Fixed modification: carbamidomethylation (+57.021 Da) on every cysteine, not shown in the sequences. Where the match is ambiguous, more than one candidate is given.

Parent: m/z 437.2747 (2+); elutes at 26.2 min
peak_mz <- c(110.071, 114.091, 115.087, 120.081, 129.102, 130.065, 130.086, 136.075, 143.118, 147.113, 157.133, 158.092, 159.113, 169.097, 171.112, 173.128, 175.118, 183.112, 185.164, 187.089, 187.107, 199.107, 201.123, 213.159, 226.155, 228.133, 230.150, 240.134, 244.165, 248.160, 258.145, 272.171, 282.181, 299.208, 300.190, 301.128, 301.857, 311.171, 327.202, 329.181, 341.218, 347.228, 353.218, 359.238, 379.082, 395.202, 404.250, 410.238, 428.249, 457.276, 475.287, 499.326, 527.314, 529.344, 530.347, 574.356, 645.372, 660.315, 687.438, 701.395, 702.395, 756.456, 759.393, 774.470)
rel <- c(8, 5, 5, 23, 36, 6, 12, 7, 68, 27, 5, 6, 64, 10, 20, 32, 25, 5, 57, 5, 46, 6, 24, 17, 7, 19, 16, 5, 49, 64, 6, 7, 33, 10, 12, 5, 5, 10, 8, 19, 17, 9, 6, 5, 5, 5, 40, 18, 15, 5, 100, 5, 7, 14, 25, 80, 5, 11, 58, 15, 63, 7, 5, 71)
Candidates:
  VSLVAGVTK	0.99
Molecular formula: C39H72N10O12
Calculated monoisotopic mass: 872.5331 Da
Precursor mass error: +2.0 ppm
Share of listed intensity explained: 72%
Backbone bonds with an ion: 8 of 8
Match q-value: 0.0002
Precursor neutral mass: 872.535 Da
Order not fixed by the main ion series: none
Assignments:
- y1-H2O, 129.102
- y1-NH3, 130.086
- VA-CO internal, 143.118
- y1, 147.113
- a2, 159.113
- b2-H2O, 169.097
- VA internal, 171.112
- SL-CO internal, 173.128
- SL-H2O internal, 183.112
- LV-CO internal, 185.164
- b2, 187.107
- SL internal, 201.123
- LV internal, 213.159
- VAG internal, 228.133
- y2-H2O, 230.150
- GVT-H2O internal, 240.134
- y2, 248.160
- GVT internal, 258.145
- b3-H2O, 282.181
- b3, 300.190
- VAGV internal, 327.202
- AGVT internal, 329.181
- LVAG internal, 341.218
- y3, 347.228
- y4, 404.250
- y5-H2O, 457.276
- y5, 475.287
- a6, 499.326
- b6, 527.314
- y6, 574.356
- y7, 687.438
- y8-H2O, 756.456
- y8, 774.470

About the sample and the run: The peptides come from proteins digested with trypsin. Instrument and fragmentation method: Q Exactive, HCD.